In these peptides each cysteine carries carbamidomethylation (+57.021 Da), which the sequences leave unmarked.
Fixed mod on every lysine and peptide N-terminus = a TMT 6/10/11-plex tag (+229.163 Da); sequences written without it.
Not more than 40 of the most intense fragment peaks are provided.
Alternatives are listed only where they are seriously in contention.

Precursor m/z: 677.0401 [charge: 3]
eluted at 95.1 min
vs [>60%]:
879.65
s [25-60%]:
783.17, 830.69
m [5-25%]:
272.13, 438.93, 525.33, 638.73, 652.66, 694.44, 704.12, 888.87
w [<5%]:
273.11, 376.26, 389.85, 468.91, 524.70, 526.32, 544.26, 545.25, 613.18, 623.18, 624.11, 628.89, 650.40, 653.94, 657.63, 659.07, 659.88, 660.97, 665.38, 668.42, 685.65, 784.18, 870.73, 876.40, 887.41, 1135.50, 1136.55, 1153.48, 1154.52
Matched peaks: 272.13 -> y(2) +PR, 1153.48 -> y(11), 704.12 -> y(13)(2+) +PR, 694.44 -> b(10)(2+), 879.65 -> b(14)(2+), 389.85 -> b(5)-H3PO4(2+), 830.69 -> b(14)-H3PO4(2+), 525.33 -> b(3)-H3PO4 or y(14)(3+), 1154.52 -> y(11) iso1
Top candidate: LLS(ph)PRPSLLTPTGDPR, probability 90%
PTMs: phosphorylation on S3 | Chemical formula: C84[13C]4H151N23[15N]O28P | Error: +0.6 ppm | Matched intensity: 62% | Species: Homo sapiens | Measured neutral mass: 2028.098 Da | Residues the ladder does not order: L1-S3, P4-R5, P6-T10, P11-D14, P15-R16

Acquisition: This one is from Homo sapiens. Sample details: strain: HEK293T; material: cells; extract: phosphopeptide enrichment (Fe-NTA); fraction: 1. Digestion of the proteins employed trypsin. Setup: Orbitrap Fusion Lumos, CID. Fragments were measured at unit resolution, so match them within 0.5 m/z.